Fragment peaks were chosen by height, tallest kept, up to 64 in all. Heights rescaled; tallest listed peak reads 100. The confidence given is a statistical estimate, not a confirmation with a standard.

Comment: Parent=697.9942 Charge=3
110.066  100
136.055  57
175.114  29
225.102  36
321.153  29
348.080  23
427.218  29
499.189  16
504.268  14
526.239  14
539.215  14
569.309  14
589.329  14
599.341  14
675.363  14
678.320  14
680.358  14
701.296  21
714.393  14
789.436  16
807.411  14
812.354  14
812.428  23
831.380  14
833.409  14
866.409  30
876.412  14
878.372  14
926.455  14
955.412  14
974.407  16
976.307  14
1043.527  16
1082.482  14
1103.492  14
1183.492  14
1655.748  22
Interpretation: HSQTTREDRDWENVYR
Confidence in the match: strong
Other candidates: none close
Elemental formula: C87H130N30O31 | Monoisotopic mass: 2090.9518 Da | Source protein: Nitrate reductase alpha chain (narG, P42175) | Organism: Bacillus subtilis | Order not fixed by the main ion series: H1-S2, Q3-D8, R9-D10, W11-N13, V14-R16
Ion assignments: 225.102 b(2); 321.153 y(2)-17; 866.409 y(6); 955.412 b(8); 1655.748 b(13)

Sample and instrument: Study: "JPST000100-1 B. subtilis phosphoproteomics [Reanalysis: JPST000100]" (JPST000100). The material is from Bacillus subtilis. Sample conditions: extract: phosphopeptide enrichment. The sample was digested using trypsin. Instrument = TripleTOF 5600.